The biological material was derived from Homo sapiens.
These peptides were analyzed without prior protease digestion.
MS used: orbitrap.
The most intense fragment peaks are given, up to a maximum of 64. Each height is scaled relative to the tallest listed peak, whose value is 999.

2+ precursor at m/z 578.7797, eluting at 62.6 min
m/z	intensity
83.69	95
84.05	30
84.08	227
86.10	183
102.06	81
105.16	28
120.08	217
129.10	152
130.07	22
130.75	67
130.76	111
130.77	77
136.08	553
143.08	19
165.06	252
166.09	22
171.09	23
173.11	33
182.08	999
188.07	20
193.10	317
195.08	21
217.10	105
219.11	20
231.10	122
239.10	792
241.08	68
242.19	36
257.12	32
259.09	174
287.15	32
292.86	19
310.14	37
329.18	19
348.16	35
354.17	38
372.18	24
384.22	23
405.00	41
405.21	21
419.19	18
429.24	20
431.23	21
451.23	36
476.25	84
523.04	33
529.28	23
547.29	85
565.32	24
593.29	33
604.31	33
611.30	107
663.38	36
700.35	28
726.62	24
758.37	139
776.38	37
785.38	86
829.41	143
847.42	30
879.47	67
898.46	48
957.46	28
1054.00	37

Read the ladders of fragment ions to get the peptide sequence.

Neutral mass 1155.545 Da (precursor m/z 578.7797, 2+).

Series: y; read from: C-terminus; start: water plus a proton (19.018):
y1 182.08: +163.06 = Y
y2 239.10: +57.02 = G
y3 310.14: +71.04 = A
y 785.38: +475.24 = an unassigned stretch
y 898.46: +113.08 = L/I
MH+ minus the last y ion: 258.09 = possibly E + E

The b ladder begins at 1.007 (a proton) and is read from the N-terminus:
b2 259.09: +258.08 = possibly E + E
b3 372.18: +113.09 = L/I
b 776.38: +404.20 = an unassigned stretch
b 847.42: +71.04 = A
Between the last b ion and the whole peptide (MH+ - H2O): 291.12 = possibly Q + Y (order not shown)

Putting the steps together: <258.08>L<404.20>AAGY. This is not a full sequence. Leu and Ile weigh the same, so both are written L.

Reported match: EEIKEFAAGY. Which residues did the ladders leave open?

258.08: EE, 258.085 by calculation
404.20: KEF, 404.206 by calculation
Its calculated mass is 1155.545 Da, and the precursor gives 1155.545.

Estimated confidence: 0.99
What each peak is:
y1: 182.08
y2: 239.10
immonium Y: 136.08
immonium K-NH3: 84.08
immonium F: 120.08
immonium L/I: 86.10
b2: 259.09
b7-H2O: 829.41
b6-H2O: 758.37
a2: 231.10
b5-H2O: 611.30
y7: 785.38
int KEFA: 476.25
a1: 102.06
b2-H2O: 241.08
y8: 898.46
b3-H2O: 354.17
y3: 310.14
b6: 776.38
int IK: 242.19
int EFA: 348.16
immonium E-H2O: 84.05
b7: 847.42
b9-H2O: 957.46
b3: 372.18
int KEF: 405.21
int FA: 219.11
int AA: 143.08
int EFAA: 419.19